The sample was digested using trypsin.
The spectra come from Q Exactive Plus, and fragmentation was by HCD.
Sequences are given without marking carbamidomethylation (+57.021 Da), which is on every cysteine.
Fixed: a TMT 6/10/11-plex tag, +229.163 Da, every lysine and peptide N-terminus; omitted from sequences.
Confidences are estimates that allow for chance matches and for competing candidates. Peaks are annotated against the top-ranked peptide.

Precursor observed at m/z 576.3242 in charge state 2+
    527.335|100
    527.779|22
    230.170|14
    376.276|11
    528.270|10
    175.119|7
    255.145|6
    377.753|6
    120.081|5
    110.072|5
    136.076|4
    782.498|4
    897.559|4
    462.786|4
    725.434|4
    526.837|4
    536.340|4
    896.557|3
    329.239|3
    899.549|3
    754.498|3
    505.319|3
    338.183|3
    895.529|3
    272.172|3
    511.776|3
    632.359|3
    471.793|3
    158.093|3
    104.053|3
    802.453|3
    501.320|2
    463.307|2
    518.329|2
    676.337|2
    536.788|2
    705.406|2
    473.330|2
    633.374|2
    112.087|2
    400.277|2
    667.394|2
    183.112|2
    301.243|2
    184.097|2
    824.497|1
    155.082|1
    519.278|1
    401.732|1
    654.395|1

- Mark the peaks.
  175.119 [y1], 272.172 [y2], 329.239 [b1], 400.277 [b2], 501.320 [b3], 158.093 [y1-NH3], 255.145 [y2-NH3], 654.395 [y6-H3PO4], 725.434 [y7-H3PO4], 782.498 [b6-H3PO4], 301.243 [a1], 473.330 [a3], 527.335 [precursor-H3PO4^2], 112.087 [R-NH3 immonium], 230.170 [whole tag]

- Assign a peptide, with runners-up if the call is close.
  VATVS(+79.97)LPR
Chance of being right: 0.95

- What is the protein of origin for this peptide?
  Trypsin (P00761, Sus scrofa), residues 108 to 115.

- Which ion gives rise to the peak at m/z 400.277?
  What appears at m/z 400.277 is b2, namely the first 2 residues (VA), charge 1+.

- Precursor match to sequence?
  Since the calculated m/z is 576.3230, the error works out to +2.1 ppm.